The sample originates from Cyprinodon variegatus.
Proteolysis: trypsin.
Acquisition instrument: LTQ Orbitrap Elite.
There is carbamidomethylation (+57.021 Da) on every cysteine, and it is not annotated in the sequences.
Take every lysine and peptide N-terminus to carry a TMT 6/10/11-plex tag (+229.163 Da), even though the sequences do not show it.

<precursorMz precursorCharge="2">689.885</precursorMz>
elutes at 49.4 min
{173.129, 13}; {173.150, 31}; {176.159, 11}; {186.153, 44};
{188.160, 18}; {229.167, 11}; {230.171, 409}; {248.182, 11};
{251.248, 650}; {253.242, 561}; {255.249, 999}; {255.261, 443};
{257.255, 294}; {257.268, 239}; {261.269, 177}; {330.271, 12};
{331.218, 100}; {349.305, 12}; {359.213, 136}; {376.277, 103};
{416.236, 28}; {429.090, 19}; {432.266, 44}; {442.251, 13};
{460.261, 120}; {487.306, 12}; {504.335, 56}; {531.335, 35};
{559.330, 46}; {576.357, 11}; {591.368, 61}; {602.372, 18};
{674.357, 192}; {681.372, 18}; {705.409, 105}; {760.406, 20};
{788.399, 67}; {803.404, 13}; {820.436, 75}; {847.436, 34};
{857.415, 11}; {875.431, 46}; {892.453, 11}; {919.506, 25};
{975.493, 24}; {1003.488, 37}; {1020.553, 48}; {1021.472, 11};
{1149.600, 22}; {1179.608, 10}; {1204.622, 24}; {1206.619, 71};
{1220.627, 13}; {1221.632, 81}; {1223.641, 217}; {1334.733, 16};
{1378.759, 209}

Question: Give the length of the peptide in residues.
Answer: Its length is 8 residues.

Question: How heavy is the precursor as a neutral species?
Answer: M = (m/z − 1.00728) × 2 = 1377.755 Da.

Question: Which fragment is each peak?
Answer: 230.171 is cleaved tag, 331.218 is a1, 359.213 is b1, 376.277 is y1, 432.266 is a2, 442.251 is b2-H2O, 460.261 is b2, 487.306 is y2-NH3, 504.335 is y2, 531.335 is a3, 559.330 is b3, 591.368 is y3, 674.357 is b4, 681.372 is precursor-NH3²⁺, 705.409 is y4, 760.406 is a5, 788.399 is b5, 803.404 is y5-NH3, 820.436 is y5, 847.436 is a6, 857.415 is b6-H2O, 875.431 is b6, 919.506 is y6, 975.493 is a7, 1003.488 is b7, 1020.553 is y7, 1378.759 is precursor

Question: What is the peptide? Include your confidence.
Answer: ETVDNSQK
Posterior probability: 99%

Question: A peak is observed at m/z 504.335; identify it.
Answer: m/z 504.335 is assigned as y2, that is, the last 2 residues (QK), charge 1+.

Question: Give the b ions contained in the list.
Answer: b1, b2, b3, b4, b5, b6 and b7.